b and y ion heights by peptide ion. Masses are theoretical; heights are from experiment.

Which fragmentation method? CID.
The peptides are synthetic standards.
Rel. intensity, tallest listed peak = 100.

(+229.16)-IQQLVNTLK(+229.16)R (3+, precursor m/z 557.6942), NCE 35
175.1190	12	y1
323.2341	5	y3 2+
343.2543	29	b1
373.7579	7	y4 2+
430.7794	5	y5 2+
471.3128	27	b2
480.3136	10	y6 2+
532.3768	5	y2
536.8557	10	y7 2+
599.3714	49	b3
600.8849	29	y8 2+
645.4609	2	y3
664.9142	100	y9 2+
712.4555	49	b4
746.5086	5	y4
748.9819	78	b9 2+
811.5239	24	b5
860.5515	15	y5
925.5668	10	b6
959.6199	7	y6
1026.6145	5	b7
1072.7040	2	y7
1139.6986	2	b8

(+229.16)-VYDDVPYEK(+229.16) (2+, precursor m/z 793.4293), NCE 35
329.2386	12	b1
376.2757	14	y1
492.3019	6	b2
505.3183	6	y2
607.3289	55	b3
668.3817	4	y3
722.3558	100	b4
765.4344	75	y4
821.4243	37	b5
864.5028	64	y5
918.4770	1	b6
979.5298	42	y6
1081.5403	4	b7
1094.5568	9	y7
1210.5829	11	b8
1257.6200	21	y8

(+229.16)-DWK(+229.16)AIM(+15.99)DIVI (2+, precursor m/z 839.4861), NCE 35
344.2544	1	y3
345.1971	5	b1
531.2765	1	b2
536.8314	7	b5 2+
610.3491	4	b6 2+
667.8625	63	b7 2+
724.4046	54	b8 2+
773.9388	100	b9 2+
790.4379	1	y7
888.5344	2	b3
1072.6555	2	b5
1333.7751	3	y9
1334.7179	3	b7

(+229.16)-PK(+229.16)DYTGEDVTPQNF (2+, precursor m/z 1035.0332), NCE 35
505.2405	66	y4
606.2882	20	y5
625.3451	6	b7 2+
682.8585	61	b8 2+
684.4809	16	b2
705.3566	3	y6
732.3928	31	b9 2+
782.9166	75	b10 2+
799.5078	68	b3
820.3835	2	y7
831.4430	11	b11 2+
895.4723	48	b12 2+
952.4937	100	b13 2+
962.5712	8	b4
1006.4476	2	y9
1063.6188	10	b5
1107.4952	3	y10
1120.6403	3	b6
1249.6829	12	b7
1270.5586	16	y11
1364.7098	29	b8
1463.7782	36	b9
1564.8259	97	b10

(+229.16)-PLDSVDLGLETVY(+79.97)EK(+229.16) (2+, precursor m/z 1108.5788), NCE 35
376.2757	18	y1
440.3070	7	b2
505.3183	8	y2
555.3340	78	b3
624.3098	3	y8 2+
642.3660	11	b4
741.4344	16	b5
748.3480	22	y3
787.8995	6	y11 2+
847.4164	9	y4
856.4614	100	b6
945.4709	1	y14 2+
948.4641	24	y5
969.5454	38	b7
1026.5669	19	b8
1077.5067	21	y6
1139.6510	21	b9
1190.5907	10	y7
1247.6122	31	y8
1268.6936	21	b10
1360.6963	66	y9
1369.7412	7	b11
1468.8097	8	b12
1475.7233	14	y10
1574.7916	5	y11
1661.8236	42	y12
1711.8394	3	b13
1776.8506	4	y13
1840.8818	7	b14
1889.9347	1	y14

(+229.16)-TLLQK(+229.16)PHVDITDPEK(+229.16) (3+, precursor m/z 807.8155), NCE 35
301.6892	1	y3 2+
331.2179	3	b1
376.2757	13	y1
444.3019	3	b2
505.3183	1	y2
521.8549	7	b5 2+
557.3860	3	b3
602.3711	66	y3
638.9107	13	b7 2+
685.4446	7	b4
688.4449	9	b8 2+
690.3721	1	y10 2+
717.3980	3	y4
745.9584	43	b9 2+
818.4457	3	y5
853.0243	1	b11 2+
869.0010	3	y11 2+
910.5377	100	b12 2+
931.5298	7	y6
933.0303	3	y12 2+
989.5723	3	y13 2+
1023.5854	4	b14 2+
1042.7025	6	b5
1046.1144	3	y14 2+
1046.5568	7	y7
1145.6251	3	y8
1379.7368	3	y10

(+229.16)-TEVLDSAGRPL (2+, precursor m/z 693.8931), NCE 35
229.1547	8	y2
331.2179	5	b1
385.2558	1	y3
414.7323	2	y8 2+
442.2773	3	y4
460.2605	22	b2
464.2665	1	y9 2+
513.3143	3	y5
559.3289	20	b3
579.8195	100	b9 2+
600.3464	100	y6
628.3458	16	b10 2+
672.4130	35	b4
715.3734	8	y7
787.4399	96	b5
828.4574	13	y8
874.4719	5	b6
927.5258	13	y9
945.5090	5	b7
1002.5305	7	b8
1056.5684	6	y10
1158.6316	4	b9

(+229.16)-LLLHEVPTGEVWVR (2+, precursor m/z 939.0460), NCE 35
343.2543	46	b1
456.3383	52	b2
460.2667	4	y3
472.2534	16	y8 2+
559.3351	25	y4
566.8500	1	b8 2+
569.4224	61	b3
654.8384	3	y11 2+
659.8820	12	b10 2+
688.3777	4	y5
706.4813	33	b4
709.4163	7	b11 2+
745.3992	7	y6
767.9225	3	y13 2+
802.4559	4	b12 2+
835.5239	100	b5
846.4468	6	y7
851.9901	7	b13 2+
943.4996	33	y8
1031.6451	1	b7
1042.5680	64	y9
1132.6927	13	b8
1171.6106	46	y10
1308.6696	81	y11
1318.7568	12	b10
1417.8252	6	b11
1421.7535	32	y12
1534.8376	33	y13
1603.9045	3	b12
1702.9729	12	b13

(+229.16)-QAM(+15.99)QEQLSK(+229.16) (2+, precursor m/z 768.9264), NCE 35
358.2288	52	b1
376.2757	35	y1
429.2659	34	b2
463.3078	60	y2
554.7971	1	y7 2+
576.3918	51	y3
590.3157	2	y8 2+
704.4504	100	y4
833.4930	59	y5
961.5516	40	y6
1074.5452	28	b7
1108.5870	17	y7
1161.5771	21	b8
1179.6241	39	y8

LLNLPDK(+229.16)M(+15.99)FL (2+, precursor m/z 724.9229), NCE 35
227.1754	3	b2
279.1703	1	y2
341.2183	25	b3
426.2057	16	y3
454.3024	15	b4
498.2753	25	y6 2+
512.3236	1	b7 2+
551.3552	1	b5
554.8173	12	y7 2+
585.8413	15	b8 2+
611.8388	21	y8 2+
659.3755	66	b9 2+
666.3821	4	b6
668.3808	28	y9 2+
783.4636	4	y4
898.4905	4	y5
995.5433	100	y6
1023.6400	5	b7
1108.6274	8	y7
1170.6754	1	b8
1222.6703	3	y8

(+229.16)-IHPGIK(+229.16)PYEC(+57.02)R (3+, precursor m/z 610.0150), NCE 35
175.1190	3	y1
317.6974	5	b4 2+
335.1496	33	y2
343.2543	13	b1
374.2394	3	b5 2+
464.1922	2	y3
480.3132	31	b2
541.2867	8	y6 2+
552.8683	51	b6 2+
577.3660	100	b3
597.8287	20	y7 2+
626.3395	15	y8 2+
627.2555	3	y4
634.3874	3	b4
674.8658	89	y9 2+
682.9264	7	b8 2+
724.3083	18	y5
743.3953	33	y10 2+
747.4715	54	b5
827.4630	11	b10 2+
1081.5662	7	y6
1348.7245	3	y9

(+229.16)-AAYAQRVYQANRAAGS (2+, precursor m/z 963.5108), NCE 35
301.2073	9	b1
372.2444	15	b2
461.2467	3	y5
535.3077	18	b3
575.2896	5	y6
576.8218	3	b8 2+
606.3448	14	b4
640.8511	8	b9 2+
646.3267	9	y7
676.3696	5	b10 2+
696.3605	5	y13 2+
733.3911	18	b11 2+
734.4034	14	b5
774.3853	8	y8
777.8922	3	y14 2+
811.4417	48	b12 2+
813.4108	8	y15 2+
846.9602	12	b13 2+
882.4788	26	b14 2+
890.5046	26	b6
910.9895	100	b15 2+
937.4486	29	y9
989.5730	6	b7
1036.5171	18	y10
1152.6364	11	b8
1192.6182	3	y11
1280.6949	11	b9
1351.7321	6	b10
1465.7749	8	b11